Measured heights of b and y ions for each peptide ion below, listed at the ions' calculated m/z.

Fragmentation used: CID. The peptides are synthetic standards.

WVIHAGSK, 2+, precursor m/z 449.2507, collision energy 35
	147.1128|20 (y1)
	234.1448|13 (y2)
	250.1348|4 (y5++)
	286.1550|259 (b2)
	291.1663|24 (y3)
	304.1712|4 (b5++)
	306.6768|25 (y6++)
	356.2110|15 (y7++)
	362.2034|65 (y4)
	376.1979|9 (b7++)
	399.2391|46 (b3)
	499.2623|172 (y5)
	536.2980|29 (b4)
	607.3351|23 (b5)
	612.3464|1000 (y6)
	664.3566|9 (b6)
	711.4148|107 (y7)
	751.3886|40 (b7)

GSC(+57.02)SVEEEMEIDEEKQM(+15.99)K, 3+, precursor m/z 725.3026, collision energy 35
	275.6545|3 (y4++)
	294.1482|4 (y2)
	305.0914|14 (b3)
	340.1758|3 (y5++)
	392.1234|21 (b4)
	404.6971|12 (y6++)
	422.2068|13 (y3)
	462.2106|29 (y7++)
	491.1919|58 (b5)
	518.7526|11 (y8++)
	550.3018|12 (y4)
	583.2739|22 (y9++)
	620.2344|32 (b6)
	648.7941|38 (y10++)
	679.3444|73 (y5)
	749.2770|13 (b7)
	777.8367|115 (y12++)
	808.3869|16 (y6)
	842.3580|1000 (y13++)
	878.3196|16 (b8)
	891.8923|384 (y14++)
	923.4139|10 (y7)
	935.4083|731 (y15++)
	940.8799|10 (b16++)
	1009.3601|8 (b9)
	1014.3976|24 (b17++)
	1058.9396|8 (y17++)
	1138.4027|1 (b10)
	1165.5405|13 (y9)
	1251.4868|6 (b11)
	1366.5137|1 (b12)

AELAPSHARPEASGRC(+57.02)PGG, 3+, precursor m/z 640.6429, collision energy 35
	201.0870|30 (b2)
	230.1135|3 (y3)
	302.1370|1 (y6++)
	314.1711|64 (b3)
	345.6530|1 (y7++)
	385.2082|37 (b4)
	389.1981|1 (b8++)
	390.1442|4 (y4)
	445.6929|4 (y9++)
	467.2487|17 (b9++)
	482.2609|9 (b5)
	494.2193|18 (y10++)
	546.2453|5 (y5)
	569.2930|19 (b6)
	572.2698|28 (y11++)
	580.2964|16 (b11++)
	603.2668|16 (y6)
	607.7884|35 (y12++)
	659.3309|2 (b13++)
	676.3178|40 (y13++)
	687.8417|4 (b14++)
	690.2988|6 (y7)
	706.3519|9 (b7)
	719.8339|34 (y14++)
	761.3359|12 (y8)
	765.8922|8 (b15++)
	768.3602|1000 (y15++)
	777.3890|7 (b8)
	803.8788|200 (y16++)
	845.9075|5 (b16++)
	860.4208|197 (y17++)
	890.3785|1 (y9)
	894.4339|1 (b17++)
	924.9421|3 (y18++)
	933.4901|5 (b9)
	987.4313|8 (y10)
	1030.5428|3 (b10)
	1159.5854|1 (b11)

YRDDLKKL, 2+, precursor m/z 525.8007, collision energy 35
	251.1916|1 (y4++)
	260.1969|305 (y2)
	320.1717|21 (b2)
	332.1585|2 (b5++)
	366.2185|1 (y6++)
	388.2918|31 (y3)
	396.2060|20 (b6++)
	435.1987|62 (b3)
	444.2691|7 (y7++)
	460.2534|1000 (b7++)
	501.3759|182 (y4)
	550.2256|427 (b4)
	616.4028|33 (y5)
	663.3097|132 (b5)
	731.4298|20 (y6)
	791.4046|960 (b6)
	887.5309|1 (y7)
	919.4996|5 (b7)

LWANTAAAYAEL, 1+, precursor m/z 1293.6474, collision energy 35
	371.2078|5 (b3)
	485.2507|15 (b4)
	495.2449|7 (y4)
	566.2820|8 (y5)
	586.2984|19 (b5)
	637.3192|25 (y6)
	657.3355|47 (b6)
	708.3563|40 (y7)
	728.3726|73 (b7)
	799.4097|203 (b8)
	809.4039|26 (y8)
	923.4469|39 (y9)
	962.4730|556 (b9)
	994.4840|65 (y10)
	1033.5101|543 (b10)
	1162.5527|1000 (b11)
	1180.5634|77 (y11)

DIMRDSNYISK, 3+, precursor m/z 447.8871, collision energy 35
	147.1128|6 (y1)
	174.1181|1 (y3++)
	229.1183|142 (b2)
	234.1448|19 (y2)
	255.6497|7 (y4++)
	258.6336|5 (b4++)
	312.6712|7 (y5++)
	316.1471|8 (b5++)
	347.2289|62 (y3)
	356.1872|9 (y6++)
	359.6631|21 (b6++)
	360.1588|21 (b3)
	413.7007|13 (y7++)
	416.6845|30 (b7++)
	491.7513|68 (y8++)
	498.2162|37 (b8++)
	510.2922|43 (y4)
	516.2599|3 (b4)
	554.7582|7 (b9++)
	557.2715|1000 (y9++)
	613.8135|9 (y10++)
	624.3351|19 (y5)
	631.2868|4 (b5)
	711.3672|6 (y6)
	718.3188|4 (b6)
	826.3941|4 (y7)
	832.3618|11 (b7)
	995.4251|5 (b8)

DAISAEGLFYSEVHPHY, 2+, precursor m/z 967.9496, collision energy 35
	300.1554|17 (b3)
	319.1401|115 (y2)
	387.1874|25 (b4)
	416.1928|293 (y3)
	458.2245|45 (b5)
	516.2327|6 (y8++)
	553.2518|170 (y4)
	587.2672|99 (b6)
	589.7669|17 (y9++)
	644.2886|109 (b7)
	646.3090|13 (y10++)
	652.3202|145 (y5)
	674.8196|18 (y11++)
	739.3409|135 (y12++)
	757.3727|174 (b8)
	760.3568|3 (b14++)
	774.8595|71 (y13++)
	781.3628|199 (y6)
	818.3755|366 (y14++)
	868.3948|724 (y7)
	874.9175|139 (y15++)
	877.4127|147 (b16++)
	904.4411|176 (b9)
	910.4361|132 (y16++)
	1031.4581|814 (y8)
	1067.5044|133 (b10)
	1154.5364|56 (b11)
	1178.5265|1000 (y9)
	1283.5790|31 (b12)
	1291.6106|161 (y10)
	1348.6321|550 (y11)
	1382.6475|114 (b13)
	1477.6747|202 (y12)
	1519.7063|308 (b14)
	1548.7118|71 (y13)
	1616.7592|4 (b15)
	1635.7438|101 (y14)
	1748.8279|2 (y15)

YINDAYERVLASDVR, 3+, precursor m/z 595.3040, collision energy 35
	175.1190|2 (y1)
	195.1108|1 (y3++)
	274.1454|38 (y5++)
	274.1874|38 (y2)
	277.1547|55 (b2)
	330.6874|4 (y6++)
	380.2216|2 (y7++)
	389.2143|8 (y3)
	391.1976|12 (b3)
	458.2722|20 (y8++)
	476.2463|46 (y4)
	506.2245|19 (b4)
	513.2380|23 (b8++)
	522.7935|24 (y9++)
	547.2834|112 (y5)
	562.7722|37 (b9++)
	577.2617|26 (b5)
	604.3251|59 (y10++)
	619.3142|34 (b10++)
	639.8437|79 (y11++)
	654.8328|36 (b11++)
	660.3675|45 (y6)
	697.3572|76 (y12++)
	698.3488|26 (b12++)
	740.3250|5 (b6)
	754.3786|1000 (y13++)
	759.4359|15 (y7)
	805.3965|7 (b14++)
	810.9207|40 (y14++)
	869.3676|8 (b7)
	915.5370|1 (y8)
	1025.4686|5 (b8)
	1044.5796|1 (y9)
	1124.5371|14 (b9)
	1207.6429|1 (y10)
	1237.6212|2 (b10)
	1308.6583|1 (b11)

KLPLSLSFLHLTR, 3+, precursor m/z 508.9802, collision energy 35
	175.1190|7 (y1)
	195.1290|1 (y3++)
	242.1863|60 (b2)
	263.6584|23 (y4++)
	270.1812|1 (b5++)
	276.1666|24 (y2)
	320.2005|11 (y5++)
	339.2391|2 (b3)
	370.2393|2 (b7++)
	389.2507|54 (y3)
	393.7347|19 (y6++)
	437.2507|20 (y7++)
	443.7735|5 (b8++)
	452.3231|5 (b4)
	493.7927|15 (y8++)
	500.3155|21 (b9++)
	526.3096|101 (y4)
	537.3087|70 (y9++)
	539.3552|3 (b5)
	568.8450|26 (b10++)
	593.8508|41 (y10++)
	625.3870|12 (b11++)
	639.3937|36 (y5)
	642.3771|1000 (y11++)
	652.4392|6 (b6)
	698.9192|240 (y12++)
	739.4713|7 (b7)
	786.4621|28 (y6)
	873.4941|38 (y7)
	886.5397|18 (b8)
	986.5782|11 (y8)
	999.6237|11 (b9)
	1073.6102|30 (y9)
	1186.6942|3 (y10)

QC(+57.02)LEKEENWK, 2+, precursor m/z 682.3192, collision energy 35
	289.0965|64 (b2)
	330.1627|37 (b5++)
	333.1921|56 (y2)
	353.1638|47 (y5++)
	402.1806|139 (b3)
	417.2112|11 (y6++)
	447.2350|343 (y3)
	516.2267|64 (b8++)
	531.2231|243 (b4)
	538.2745|78 (y8++)
	576.2776|422 (y4)
	609.2664|384 (b9++)
	618.2899|1000 (y9++)
	659.3181|549 (b5)
	705.3203|295 (y5)
	788.3607|19 (b6)
	833.4152|439 (y6)
	917.4033|154 (b7)
	962.4578|153 (y7)
	1031.4463|22 (b8)
	1075.5419|139 (y8)
	1217.5255|28 (b9)
	1235.5725|34 (y9)

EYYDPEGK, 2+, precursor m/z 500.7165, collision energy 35
	147.1128|4 (y1)
	204.1343|64 (y2)
	273.1319|1 (y5++)
	293.1132|21 (b2)
	333.1768|11 (y3)
	354.6636|124 (y6++)
	430.2296|1000 (y4)
	436.1953|12 (y7++)
	456.1765|9 (b3)
	545.2566|302 (y5)
	571.2035|13 (b4)
	668.2562|4 (b5)
	708.3199|152 (y6)
	797.2988|8 (b6)
	854.3203|7 (b7)
	871.3832|6 (y7)